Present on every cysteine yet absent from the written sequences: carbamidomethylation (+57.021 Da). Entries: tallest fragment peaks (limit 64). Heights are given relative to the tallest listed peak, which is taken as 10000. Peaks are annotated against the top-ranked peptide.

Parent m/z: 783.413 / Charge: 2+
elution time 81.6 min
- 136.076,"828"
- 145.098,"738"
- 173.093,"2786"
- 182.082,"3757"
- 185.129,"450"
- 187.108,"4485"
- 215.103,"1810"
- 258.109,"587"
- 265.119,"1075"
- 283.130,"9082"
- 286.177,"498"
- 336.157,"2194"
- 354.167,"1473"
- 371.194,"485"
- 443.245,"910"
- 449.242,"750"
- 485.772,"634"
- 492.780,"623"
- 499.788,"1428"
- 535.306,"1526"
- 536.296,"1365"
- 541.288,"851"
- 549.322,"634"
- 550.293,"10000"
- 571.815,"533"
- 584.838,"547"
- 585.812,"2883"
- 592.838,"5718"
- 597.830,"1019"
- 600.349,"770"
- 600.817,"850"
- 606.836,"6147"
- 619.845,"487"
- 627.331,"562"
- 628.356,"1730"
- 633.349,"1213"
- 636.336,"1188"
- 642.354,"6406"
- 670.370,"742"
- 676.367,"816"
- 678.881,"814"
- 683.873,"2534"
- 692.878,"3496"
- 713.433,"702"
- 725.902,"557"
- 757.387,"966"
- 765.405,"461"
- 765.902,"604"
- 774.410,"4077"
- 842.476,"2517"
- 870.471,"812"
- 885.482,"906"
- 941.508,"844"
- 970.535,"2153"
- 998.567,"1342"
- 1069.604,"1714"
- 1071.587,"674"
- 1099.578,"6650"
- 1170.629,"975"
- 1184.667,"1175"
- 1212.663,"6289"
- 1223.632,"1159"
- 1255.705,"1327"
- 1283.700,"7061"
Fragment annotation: y(1) +Y at 182.082 | y(2) +T at 283.130 | y(3) +A at 354.167 | y(10) at 1223.632 | y(11)^2 +K at 676.367 | y(12)^2 +V at 725.902 | b(2) +DV at 215.103 | b(5) +KTR at 600.349 | b(6) +L at 713.433 | b(7) +E at 842.476 | b(8) +Q at 970.535 | b(8)^2 at 485.772 | b(9) +E at 1099.578 | b(9)^2 at 550.293 | b(10) +I at 1212.663 | b(10)^2 at 606.836 | b(11) +A at 1283.700 | b(11)^2 at 642.354 | b(12)^2 +T at 692.878 | y(2)-H2O at 265.119 | y(3)-H2O at 336.157 | y(4)-H2O at 449.242 | b(9)-H2O^2 at 541.288 | b(10)-H2O^2 at 597.830 | b(11)-H2O^2 at 633.349 | b(12)-H2O^2 at 683.873 | a(2) at 187.108 | a(9) at 1071.587 | a(10) at 1184.667 | a(11) at 1255.705 | parent-H2O^2 at 774.410 | AT-CO internal at 145.098 | AT internal at 173.093 | IA internal at 185.129 | EQ internal at 258.109 | IAT internal at 286.177 | LEQ internal at 371.194 | imm Y at 136.076
ID: DVKTRLEQEIATY
Est. probability: 0.99
Mods: none
Calculated mass: 1564.8097 Da
Backbone bonds with an ion: 11 of 12
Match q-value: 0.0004
Residues the ladder does not order: T4-R5

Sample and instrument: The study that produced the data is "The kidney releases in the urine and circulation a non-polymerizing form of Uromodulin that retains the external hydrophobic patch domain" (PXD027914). The origin of the sample is Homo sapiens. Sample conditions: method: Orbitrap Fusion Lumos, chymotrypsin digest, EThcD. Peptides were produced with chymotrypsin as the protease. The technique used to fragment the peptides was HCD.